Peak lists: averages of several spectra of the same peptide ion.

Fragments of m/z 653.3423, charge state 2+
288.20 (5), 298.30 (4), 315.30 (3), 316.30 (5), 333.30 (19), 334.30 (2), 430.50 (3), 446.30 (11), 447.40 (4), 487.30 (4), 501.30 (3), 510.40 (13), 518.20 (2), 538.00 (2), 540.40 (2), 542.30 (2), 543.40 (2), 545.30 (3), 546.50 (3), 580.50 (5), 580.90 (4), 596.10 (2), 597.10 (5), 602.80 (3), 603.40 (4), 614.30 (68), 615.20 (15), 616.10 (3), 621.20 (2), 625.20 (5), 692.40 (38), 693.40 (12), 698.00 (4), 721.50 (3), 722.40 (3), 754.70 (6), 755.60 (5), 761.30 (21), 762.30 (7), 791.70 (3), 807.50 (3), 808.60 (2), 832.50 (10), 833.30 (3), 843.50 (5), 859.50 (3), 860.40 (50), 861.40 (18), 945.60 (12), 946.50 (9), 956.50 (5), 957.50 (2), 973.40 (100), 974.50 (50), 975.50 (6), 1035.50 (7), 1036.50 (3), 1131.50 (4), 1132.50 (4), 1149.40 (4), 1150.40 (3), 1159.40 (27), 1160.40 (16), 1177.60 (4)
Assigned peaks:
* 333.30 = y(2) +WK
* 446.30 = y(3) +L
* 545.30 = y(4) +V
* 692.40 = y(5) +F
* 807.50 = y(6) +D
* 1035.50 = y(8) +PM
* 614.30 = b(5)
* 761.30 = b(6) +F
* 860.40 = b(7) +V
* 973.40 = b(8) +L
* 956.50 = b(8)-NH3
* 832.50 = a(7)
* 447.40 = y(3)+i
* 615.20 = b(5)+i
* 693.40 = y(5)+i
* 762.30 = b(6)+i
* 861.40 = b(7)+i
* 957.50 = b(8)-NH3+i
* 974.50 = b(8)+i
* 1036.50 = y(8)+i
ID: RNPMDFVLWK
Confidence: firm
Close rivals: none close
Modifications: none
Calculated mass: 1304.6700 Da
Matched intensity: 67%
Bond coverage: 6 of 9
From protein: Cysteine--tRNA ligase (cysS, P21888)
Protein positions: 176-185
Order not shown by the fragments: R1-N2, P3-M4, W9-K10

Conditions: The sample is from Escherichia coli. Fragmentation technique: CID. Fragment m/z values are accurate only to about 0.5.